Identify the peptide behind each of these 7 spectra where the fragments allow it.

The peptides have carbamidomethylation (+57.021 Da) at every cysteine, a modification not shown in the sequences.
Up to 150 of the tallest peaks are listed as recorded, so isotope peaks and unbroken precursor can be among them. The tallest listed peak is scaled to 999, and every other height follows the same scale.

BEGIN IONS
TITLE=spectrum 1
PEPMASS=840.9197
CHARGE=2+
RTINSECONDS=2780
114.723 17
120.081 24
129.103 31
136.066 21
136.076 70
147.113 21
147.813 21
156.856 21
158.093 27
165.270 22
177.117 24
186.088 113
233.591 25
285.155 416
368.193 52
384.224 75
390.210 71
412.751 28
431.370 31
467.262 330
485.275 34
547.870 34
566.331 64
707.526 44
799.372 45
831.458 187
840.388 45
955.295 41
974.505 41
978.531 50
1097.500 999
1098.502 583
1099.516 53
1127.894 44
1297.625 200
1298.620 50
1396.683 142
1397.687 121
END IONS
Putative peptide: GVQVTVYPDSSGTKDK [0.90]
Calculated monoisotopic mass: 1679.8366 Da
Matched intensity: 74%
Bonds covered: 5 of 15
Observed mass: 1679.825 Da
Residues whose order the peaks leave open: G1-Q3, Y7-D15
Identified fragments: 147.113 is y1, 1097.500 is y10, 1297.625 is y12, 1396.683 is y13, 285.155 is b3, 384.224 is b4, 485.275 is b5, 467.262 is b5-H2O, 566.331 is b6-H2O, 129.103 is a2, 136.076 is immonium Y, 1098.502 is y10 isotope, 1298.620 is y12 isotope, 1397.687 is y13 isotope

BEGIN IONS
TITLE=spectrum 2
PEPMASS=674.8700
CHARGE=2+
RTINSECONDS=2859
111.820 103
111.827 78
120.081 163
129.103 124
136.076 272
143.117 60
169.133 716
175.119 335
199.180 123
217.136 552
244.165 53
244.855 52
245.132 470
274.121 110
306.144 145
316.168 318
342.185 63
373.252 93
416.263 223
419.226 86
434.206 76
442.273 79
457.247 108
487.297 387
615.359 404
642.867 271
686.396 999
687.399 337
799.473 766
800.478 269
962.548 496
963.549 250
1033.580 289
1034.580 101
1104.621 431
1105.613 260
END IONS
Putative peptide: LMAAYLAQAGLAR [0.90]
Calculated monoisotopic mass: 1347.7333 Da
Matched intensity: 74%
Bonds covered: 9 of 12
Organism: Homo sapiens
Observed mass: 1347.725 Da
Residues whose order the peaks leave open: L1-M2, G10-A12
Identified fragments: 175.119 is y1, 416.263 is y4, 487.297 is y5, 615.359 is y6, 686.396 is y7, 799.473 is y8, 962.548 is y9, 1033.580 is y10, 1104.621 is y11, 245.132 is b2, 316.168 is b3, 217.136 is a2, 274.121 is internal MAA, 306.144 is internal AAY, 136.076 is immonium Y, 687.399 is y7 isotope, 800.478 is y8 isotope, 963.549 is y9 isotope, 1034.580 is y10 isotope

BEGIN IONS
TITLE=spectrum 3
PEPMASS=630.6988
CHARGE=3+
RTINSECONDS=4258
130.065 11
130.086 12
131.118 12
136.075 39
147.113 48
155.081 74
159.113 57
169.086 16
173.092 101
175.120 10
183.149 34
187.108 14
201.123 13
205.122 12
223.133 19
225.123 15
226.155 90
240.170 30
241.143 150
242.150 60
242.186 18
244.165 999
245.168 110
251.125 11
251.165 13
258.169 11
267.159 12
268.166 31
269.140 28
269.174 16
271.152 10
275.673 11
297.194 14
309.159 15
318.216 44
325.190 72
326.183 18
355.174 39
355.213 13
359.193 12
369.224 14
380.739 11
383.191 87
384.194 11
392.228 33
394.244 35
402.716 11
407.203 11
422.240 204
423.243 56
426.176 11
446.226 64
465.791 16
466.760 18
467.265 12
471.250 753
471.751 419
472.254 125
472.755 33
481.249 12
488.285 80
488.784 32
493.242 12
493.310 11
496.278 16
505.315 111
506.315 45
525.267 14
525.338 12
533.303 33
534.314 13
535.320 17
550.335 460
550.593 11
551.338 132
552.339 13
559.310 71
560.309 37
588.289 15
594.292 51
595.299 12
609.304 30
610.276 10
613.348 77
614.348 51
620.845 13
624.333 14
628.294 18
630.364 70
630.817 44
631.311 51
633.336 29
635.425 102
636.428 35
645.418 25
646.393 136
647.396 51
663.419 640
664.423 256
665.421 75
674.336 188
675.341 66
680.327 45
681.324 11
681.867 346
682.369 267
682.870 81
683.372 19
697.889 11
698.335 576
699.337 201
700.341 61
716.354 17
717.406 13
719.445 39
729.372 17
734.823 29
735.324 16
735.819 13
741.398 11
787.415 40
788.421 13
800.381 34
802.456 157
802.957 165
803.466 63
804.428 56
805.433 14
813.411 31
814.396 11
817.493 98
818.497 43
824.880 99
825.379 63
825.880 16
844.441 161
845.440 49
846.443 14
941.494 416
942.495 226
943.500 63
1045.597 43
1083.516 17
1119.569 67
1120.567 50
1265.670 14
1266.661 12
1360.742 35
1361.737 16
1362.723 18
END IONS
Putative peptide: TGKKLPPGGIPGIDLSDPK [0.90]
Calculated monoisotopic mass: 1889.0622 Da
Matched intensity: 51%
Bonds covered: 12 of 18
Observed mass: 1889.075 Da
Residues whose order the peaks leave open: T1-K3, K4-L5, P7-I10
Identified fragments: 147.113 is y1, 244.165 is y2, 359.193 is y3, 446.226 is y4, 559.310 is y5, 674.336 is y6, 787.415 is y7, 844.441 is y8, 941.494 is y9, 471.250 is y9^2+, 1265.670 is y13, 633.336 is y13^2+, 1362.723 is y14, 681.867 is y14^2+, 802.456 is y16^2+, 130.086 is y1-NH3, 226.155 is y2-H2O, 271.152 is y5-H2O^2+, 624.333 is y13-H2O^2+, 155.081 is internal PG, 201.123 is internal LS, 242.186 is internal KL, 268.166 is internal GIP, 325.190 is internal PGGI, 383.191 is internal PGID, 422.240 is internal PPGGI, 496.278 is internal PGIDL, 245.168 is y2 isotope, 384.194 is internal PGID isotope, 423.243 is internal PPGGI isotope, 471.751 is y9^2+ isotope, 472.254 is y9^2+ 2nd isotope, 472.755 is y9^2+ 3rd isotope, 560.309 is y5 isotope, 675.341 is y6 isotope, 682.369 is y14^2+ isotope, 682.870 is y14^2+ 2nd isotope, 683.372 is y14^2+ 3rd isotope, 788.421 is y7 isotope, 802.957 is y16^2+ isotope, 803.466 is y16^2+ 2nd isotope, 845.440 is y8 isotope, 846.443 is y8 2nd isotope, 942.495 is y9 isotope, 943.500 is y9 2nd isotope

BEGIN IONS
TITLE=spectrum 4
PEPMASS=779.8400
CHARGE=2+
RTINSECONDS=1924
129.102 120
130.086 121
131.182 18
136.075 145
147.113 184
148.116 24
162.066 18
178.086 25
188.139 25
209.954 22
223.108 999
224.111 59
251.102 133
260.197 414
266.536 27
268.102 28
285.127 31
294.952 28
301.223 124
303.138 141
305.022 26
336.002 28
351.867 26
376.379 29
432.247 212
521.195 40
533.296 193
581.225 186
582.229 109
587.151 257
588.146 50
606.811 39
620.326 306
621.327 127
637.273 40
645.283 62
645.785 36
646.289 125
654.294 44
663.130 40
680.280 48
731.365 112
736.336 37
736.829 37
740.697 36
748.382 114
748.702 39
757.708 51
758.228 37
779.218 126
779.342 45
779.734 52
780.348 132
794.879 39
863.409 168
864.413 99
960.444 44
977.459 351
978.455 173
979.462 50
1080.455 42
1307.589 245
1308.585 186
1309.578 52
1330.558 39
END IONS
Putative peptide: (carb)-KSYCNDQSTGDIK [0.90]
Calculated monoisotopic mass: 1557.6729 Da
Matched intensity: 59%
Bonds covered: 8 of 12
Organism: Homo sapiens
Observed mass: 1557.665 Da
Residues whose order the peaks leave open: K1-C4, G10-D11
Identified fragments: 147.113 is y1, 260.197 is y2, 432.247 is y4, 533.296 is y5, 620.326 is y6, 748.382 is y7, 863.409 is y8, 977.459 is y9, 129.102 is y1-H2O, 130.086 is y1-NH3, 731.365 is y7-NH3, 960.444 is y9-NH3, 223.108 is internal SY-CO, 251.102 is internal SY, 136.075 is immonium Y, 148.116 is y1 isotope, 224.111 is internal SY-CO isotope, 621.327 is y6 isotope, 864.413 is y8 isotope, 978.455 is y9 isotope, 979.462 is y9 2nd isotope

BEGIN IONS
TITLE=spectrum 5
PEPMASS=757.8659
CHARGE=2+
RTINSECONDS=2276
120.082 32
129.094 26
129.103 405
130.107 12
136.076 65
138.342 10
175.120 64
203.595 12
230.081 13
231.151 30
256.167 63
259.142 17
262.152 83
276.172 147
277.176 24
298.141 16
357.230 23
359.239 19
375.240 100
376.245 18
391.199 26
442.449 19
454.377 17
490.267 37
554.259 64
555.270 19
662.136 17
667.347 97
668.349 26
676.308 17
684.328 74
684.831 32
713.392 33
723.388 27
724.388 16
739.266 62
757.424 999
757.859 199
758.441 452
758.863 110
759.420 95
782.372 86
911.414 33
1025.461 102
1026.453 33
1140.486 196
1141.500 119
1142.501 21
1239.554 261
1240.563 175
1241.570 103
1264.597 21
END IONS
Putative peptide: FKVDNEDIYESR [0.99]
Calculated monoisotopic mass: 1513.7049 Da
Matched intensity: 44%
Bonds covered: 11 of 11
Organism: Homo sapiens
Observed mass: 1513.717 Da
Residues whose order the peaks leave open: none
Identified fragments: 175.120 is y1, 262.152 is y2, 391.199 is y3, 554.259 is y4, 667.347 is y5, 782.372 is y6, 911.414 is y7, 1025.461 is y8, 1140.486 is y9, 1239.554 is y10, 684.328 is y11^2+, 276.172 is b2, 375.240 is b3, 490.267 is b4, 259.142 is b2-NH3, 357.230 is b3-H2O, 757.859 is prec^2+, 230.081 is internal DN, 120.082 is immonium F, 136.076 is immonium Y, 277.176 is b2 isotope, 376.245 is b3 isotope, 668.349 is y5 isotope, 684.831 is y11^2+ isotope, 1240.563 is y10 isotope, 1241.570 is y10 2nd isotope

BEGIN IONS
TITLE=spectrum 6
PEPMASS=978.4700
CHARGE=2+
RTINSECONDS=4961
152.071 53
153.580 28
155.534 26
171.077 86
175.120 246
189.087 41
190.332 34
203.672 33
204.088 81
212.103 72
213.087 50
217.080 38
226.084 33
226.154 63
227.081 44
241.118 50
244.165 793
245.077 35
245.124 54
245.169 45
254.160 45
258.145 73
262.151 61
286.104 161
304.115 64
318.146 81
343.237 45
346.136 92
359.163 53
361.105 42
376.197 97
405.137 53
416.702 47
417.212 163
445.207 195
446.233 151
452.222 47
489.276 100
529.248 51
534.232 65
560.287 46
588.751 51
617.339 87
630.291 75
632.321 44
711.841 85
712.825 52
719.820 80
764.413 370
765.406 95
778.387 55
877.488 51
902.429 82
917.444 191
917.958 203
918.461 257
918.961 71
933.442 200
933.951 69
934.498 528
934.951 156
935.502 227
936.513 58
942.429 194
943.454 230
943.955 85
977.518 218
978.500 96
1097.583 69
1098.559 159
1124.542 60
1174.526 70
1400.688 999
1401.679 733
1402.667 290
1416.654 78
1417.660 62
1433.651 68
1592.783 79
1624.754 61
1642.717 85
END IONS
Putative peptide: (ac)-NAGDRSTDYGIFQINSR [0.90]
Calculated monoisotopic mass: 1954.9133 Da
Matched intensity: 32%
Bonds covered: 10 of 16
Organism: Homo sapiens
Observed mass: 1954.925 Da
Residues whose order the peaks leave open: N1-R5, S6-D8
Identified fragments: 175.120 is y1, 262.151 is y2, 376.197 is y3, 489.276 is y4, 617.339 is y5, 764.413 is y6, 877.488 is y7, 934.498 is y8, 1097.583 is y9, 1400.688 is y12, 245.124 is y2-NH3, 359.163 is y3-NH3, 1174.526 is b11-H2O, 286.104 is internal STD-H2O, 304.115 is internal STD, 935.502 is y8 isotope, 936.513 is y8 2nd isotope

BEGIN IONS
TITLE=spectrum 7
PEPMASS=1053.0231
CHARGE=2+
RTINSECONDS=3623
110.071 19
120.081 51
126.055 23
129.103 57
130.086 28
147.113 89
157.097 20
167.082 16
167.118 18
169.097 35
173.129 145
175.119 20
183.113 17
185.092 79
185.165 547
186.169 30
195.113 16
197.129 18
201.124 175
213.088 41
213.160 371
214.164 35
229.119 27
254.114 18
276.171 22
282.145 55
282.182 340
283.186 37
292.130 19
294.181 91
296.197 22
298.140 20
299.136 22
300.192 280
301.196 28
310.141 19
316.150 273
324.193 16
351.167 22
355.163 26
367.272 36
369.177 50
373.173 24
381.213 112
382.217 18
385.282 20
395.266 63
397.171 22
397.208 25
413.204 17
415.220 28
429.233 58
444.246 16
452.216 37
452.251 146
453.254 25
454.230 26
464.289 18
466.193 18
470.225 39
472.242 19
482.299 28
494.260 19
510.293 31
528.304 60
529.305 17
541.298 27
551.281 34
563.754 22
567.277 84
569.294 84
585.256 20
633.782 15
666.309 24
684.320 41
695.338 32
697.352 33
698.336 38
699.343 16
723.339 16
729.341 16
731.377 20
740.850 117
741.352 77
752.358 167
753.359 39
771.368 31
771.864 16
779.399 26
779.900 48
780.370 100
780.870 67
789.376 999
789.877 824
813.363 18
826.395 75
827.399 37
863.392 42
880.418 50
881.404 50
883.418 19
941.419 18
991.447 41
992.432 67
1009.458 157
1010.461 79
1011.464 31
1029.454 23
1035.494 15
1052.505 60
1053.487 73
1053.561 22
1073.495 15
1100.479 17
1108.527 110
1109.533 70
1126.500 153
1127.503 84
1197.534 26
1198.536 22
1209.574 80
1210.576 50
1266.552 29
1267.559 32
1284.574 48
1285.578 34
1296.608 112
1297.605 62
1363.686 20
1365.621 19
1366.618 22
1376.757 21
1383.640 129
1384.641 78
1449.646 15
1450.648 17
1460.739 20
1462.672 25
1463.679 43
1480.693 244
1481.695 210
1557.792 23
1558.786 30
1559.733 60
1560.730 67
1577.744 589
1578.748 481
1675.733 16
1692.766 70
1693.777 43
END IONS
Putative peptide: VISIDPPSSTVQQ(deam)GQDASFK [0.60]; VISIDPPSSTVQ(deam)QGQDASFK [0.35]
Positional isomers that this scan does not fully resolve.
Organism: Homo sapiens
Observed mass: 2104.032 Da
Identified fragments (best match): 147.113 is y1, 294.181 is y2, 381.213 is y3, 452.251 is y4, 567.277 is y5, 695.338 is y6, 752.358 is y7, 881.404 is y8, 1009.458 is y9, 1108.527 is y10, 1209.574 is y11, 1296.608 is y12, 1383.640 is y13, 1480.693 is y14, 740.850 is y14^2+, 1577.744 is y15, 789.376 is y15^2+, 1692.766 is y16, 213.160 is b2, 300.192 is b3, 528.304 is b5, 129.103 is y1-H2O, 130.086 is y1-NH3, 276.171 is y2-H2O, 863.392 is y8-H2O, 991.447 is y9-H2O, 992.432 is y9-NH3, 1365.621 is y13-H2O, 1366.618 is y13-NH3, 1462.672 is y14-H2O, 1463.679 is y14-NH3, 1559.733 is y15-H2O, 1560.730 is y15-NH3, 780.370 is y15-H2O^2+, 1675.733 is y16-NH3, 282.182 is b3-H2O, 395.266 is b4-H2O, 510.293 is b5-H2O, 185.165 is a2, 157.097 is internal PS-CO, 167.082 is internal PS-H2O, 167.118 is internal PP-CO, 173.129 is internal IS-CO, 183.113 is internal IS-H2O, 185.092 is internal PS, 195.113 is internal PP, 201.124 is internal IS, 213.088 is internal DP, 229.119 is internal ID, 282.145 is internal PPS, 298.140 is internal SID-H2O, 310.141 is internal DPP, 316.150 is internal SID, 369.177 is internal PPSS, 373.173 is internal PSST, 397.171 is internal DPPS, 413.204 is internal SIDP, 429.233 is internal ISID, 470.225 is internal PPSST, 472.242 is internal PSSTV, 569.294 is internal PPSSTV, 120.081 is immonium F, 186.169 is a2 isotope, 214.164 is b2 isotope, 283.186 is b3-H2O isotope, 301.196 is b3 isotope, 382.217 is y3 isotope, 453.254 is y4 isotope, 529.305 is b5 isotope, 741.352 is y14^2+ isotope, 753.359 is y7 isotope, 780.870 is y15-H2O^2+ isotope, 789.877 is y15^2+ isotope, 1010.461 is y9 isotope, 1011.464 is y9 2nd isotope, 1109.533 is y10 isotope, 1210.576 is y11 isotope, 1297.605 is y12 isotope, 1384.641 is y13 isotope, 1481.695 is y14 isotope, 1578.748 is y15 isotope, 1693.777 is y16 isotope

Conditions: Organism of origin: Homo sapiens. Spectra were acquired by HCD fragmentation.